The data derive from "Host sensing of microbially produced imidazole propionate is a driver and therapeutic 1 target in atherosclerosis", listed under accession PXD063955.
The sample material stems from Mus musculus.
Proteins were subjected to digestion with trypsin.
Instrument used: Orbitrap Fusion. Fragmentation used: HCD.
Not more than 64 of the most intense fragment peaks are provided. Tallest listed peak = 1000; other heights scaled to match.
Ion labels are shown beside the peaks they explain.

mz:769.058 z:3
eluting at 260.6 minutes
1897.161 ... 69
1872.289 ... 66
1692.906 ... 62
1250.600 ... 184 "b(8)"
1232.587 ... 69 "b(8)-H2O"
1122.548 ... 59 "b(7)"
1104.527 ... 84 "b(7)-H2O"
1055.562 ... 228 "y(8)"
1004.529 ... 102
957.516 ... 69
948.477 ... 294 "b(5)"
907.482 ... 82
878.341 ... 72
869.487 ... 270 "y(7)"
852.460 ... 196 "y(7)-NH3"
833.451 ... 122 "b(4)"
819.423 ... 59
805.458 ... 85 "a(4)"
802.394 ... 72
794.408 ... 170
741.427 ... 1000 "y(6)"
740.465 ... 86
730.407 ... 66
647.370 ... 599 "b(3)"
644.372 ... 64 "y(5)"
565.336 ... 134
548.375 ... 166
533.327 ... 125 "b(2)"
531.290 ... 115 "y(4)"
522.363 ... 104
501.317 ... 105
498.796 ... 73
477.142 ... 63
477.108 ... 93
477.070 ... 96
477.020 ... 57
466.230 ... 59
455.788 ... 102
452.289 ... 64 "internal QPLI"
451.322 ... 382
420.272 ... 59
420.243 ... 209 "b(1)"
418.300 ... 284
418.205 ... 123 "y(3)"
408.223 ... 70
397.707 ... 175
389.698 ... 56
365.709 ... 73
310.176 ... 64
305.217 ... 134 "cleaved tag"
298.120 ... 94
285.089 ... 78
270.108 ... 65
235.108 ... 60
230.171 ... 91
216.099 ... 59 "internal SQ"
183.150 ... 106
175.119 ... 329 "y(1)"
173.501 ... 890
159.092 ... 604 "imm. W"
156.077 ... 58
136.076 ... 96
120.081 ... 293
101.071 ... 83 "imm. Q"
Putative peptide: (+304.21)-DINWDSSQWQPLIQDR - 99%
Mods: a TMTpro tag on the N-terminus | Molecular formula: C96[13C]7H154N26[15N]2O32 | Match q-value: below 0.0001 | Taxon: Mus musculus | Precursor neutral mass: 2304.152 Da | Stretches of unproven order: Q14-D15